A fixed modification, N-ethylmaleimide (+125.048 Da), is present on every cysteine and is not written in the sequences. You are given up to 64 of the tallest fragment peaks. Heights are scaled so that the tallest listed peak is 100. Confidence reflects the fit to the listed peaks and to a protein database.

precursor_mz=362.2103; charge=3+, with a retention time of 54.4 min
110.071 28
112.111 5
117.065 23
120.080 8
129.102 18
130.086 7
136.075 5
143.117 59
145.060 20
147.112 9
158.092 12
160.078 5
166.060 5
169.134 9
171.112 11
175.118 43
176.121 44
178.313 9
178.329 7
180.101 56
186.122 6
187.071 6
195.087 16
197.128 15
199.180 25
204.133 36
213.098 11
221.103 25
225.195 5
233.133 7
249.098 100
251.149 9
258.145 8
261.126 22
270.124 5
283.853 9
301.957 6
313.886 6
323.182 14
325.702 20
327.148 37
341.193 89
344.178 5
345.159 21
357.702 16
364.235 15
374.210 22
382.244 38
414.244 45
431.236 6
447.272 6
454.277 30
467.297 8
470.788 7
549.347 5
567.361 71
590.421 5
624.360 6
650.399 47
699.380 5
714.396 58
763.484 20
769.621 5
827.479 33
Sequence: SGILM[Oxidation]LIHGK
Confidence: near certain, 99%
PTMs: oxidation on M5
Precursor mass error: -1.8 ppm
Matched intensity: 51%
Backbone bonds with an ion: 8 of 9
Neutral mass: 1083.609 Da
Order not fixed by the main ion series: S1-G2
Ion assignments:
y(1) 147.11
y(2) 204.13
y(3) 341.19
y(4) 454.28
y(5) 567.36
y(6) 714.40
y(6)^2 357.70
y(7) 827.48
y(7)^2 414.24
y(8)^2 470.79
b(2) 145.06
b(3) 258.15
y(1)-H2O 129.10
y(1)-NH3 130.09
y(2)-H2O 186.12
y(3)-H2O 323.18
y(6)-CH4SO 650.40
y(6)-CH4SO^2 325.70
y(7)-CH4SO 763.48
y(7)-CH4SO^2 382.24
a(2) 117.07
internal LIH 364.24
internal ILM[Oxidation] 374.21
immonium H 110.07

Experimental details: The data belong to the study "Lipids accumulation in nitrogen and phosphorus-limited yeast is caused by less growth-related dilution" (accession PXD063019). The study covers Yarrowia lipolytica and Rhodotorula toruloides. Conditions of this sample: strain: IFO0880; material: cells; method: label-free data-dependent acquisition, Orbitrap Fusion Lumos. Proteolytic enzyme: trypsin. Precursors were fragmented using HCD.